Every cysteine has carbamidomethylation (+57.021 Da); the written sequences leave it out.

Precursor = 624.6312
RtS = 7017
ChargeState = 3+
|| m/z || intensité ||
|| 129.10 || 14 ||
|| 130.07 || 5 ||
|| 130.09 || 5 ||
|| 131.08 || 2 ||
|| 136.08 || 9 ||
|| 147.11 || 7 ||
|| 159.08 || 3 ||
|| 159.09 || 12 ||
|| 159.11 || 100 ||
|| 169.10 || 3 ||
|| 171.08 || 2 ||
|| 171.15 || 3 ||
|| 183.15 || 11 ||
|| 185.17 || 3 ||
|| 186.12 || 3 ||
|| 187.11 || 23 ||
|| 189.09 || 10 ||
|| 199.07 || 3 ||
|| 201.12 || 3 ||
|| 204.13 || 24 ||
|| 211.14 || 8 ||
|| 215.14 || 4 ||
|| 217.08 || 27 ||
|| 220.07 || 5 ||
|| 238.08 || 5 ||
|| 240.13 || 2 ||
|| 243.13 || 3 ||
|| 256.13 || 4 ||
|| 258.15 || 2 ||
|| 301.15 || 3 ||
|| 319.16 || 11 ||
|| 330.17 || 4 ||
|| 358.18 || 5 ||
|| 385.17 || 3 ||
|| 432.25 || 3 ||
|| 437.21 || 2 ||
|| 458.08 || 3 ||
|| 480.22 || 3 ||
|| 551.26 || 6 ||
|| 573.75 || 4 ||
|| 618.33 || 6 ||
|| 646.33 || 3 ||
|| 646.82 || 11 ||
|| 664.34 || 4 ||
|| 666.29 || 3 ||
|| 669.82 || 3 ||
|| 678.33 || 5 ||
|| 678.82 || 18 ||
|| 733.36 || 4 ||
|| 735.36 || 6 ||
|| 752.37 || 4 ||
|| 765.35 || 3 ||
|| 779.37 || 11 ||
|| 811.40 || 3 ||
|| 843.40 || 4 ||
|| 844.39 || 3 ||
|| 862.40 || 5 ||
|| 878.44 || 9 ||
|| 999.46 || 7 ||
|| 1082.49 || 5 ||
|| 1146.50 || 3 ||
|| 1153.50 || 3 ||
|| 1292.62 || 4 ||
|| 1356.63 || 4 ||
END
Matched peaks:
mz,ion
129.10,y1-H2O
130.09,y1-NH3
147.11,y1
159.09,immonium W
159.11,a2
169.10,b2-H2O
183.15,internal-LP-CO
186.12,y2-H2O
187.11,b2
189.09,internal-SE-CO
199.07,internal-SE-H2O
204.13,y2
211.14,internal-LP
215.14,internal-EL-CO
217.08,internal-SE
243.13,internal-EL
256.13,b3-H2O
301.15,y5-NH3 2+
319.16,y3
330.17,internal-SEL
358.18,internal-PIM[Oxidation]
385.17,b4-H2O
432.25,y4
573.75,y9 2+
618.33,y5
646.82,y11-CH4SO 2+
669.82,y11-H2O 2+
678.82,y11 2+
733.36,y6
735.36,y12 2+
811.40,y14-CH4SO 2+
843.40,y14 2+
844.39,y7-H2O
862.40,y7
999.46,y8
1082.49,y9-CH4SO
1146.50,y9
1292.62,y11-CH4SO
1356.63,y11
Proposed peptides:
1) SVSELPIM[Oxidation]HQ[Deamidated]DWLN[Deamidated]GK: very high, 98%
Chemical formula: C82H126N20O28S
Error: -2.9 ppm
Explained intensity: 79%
Bonds covered: 12 of 15
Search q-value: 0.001

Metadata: Proteins were digested with trypsin. Spectra from Q Exactive HF, fragmentation method HCD.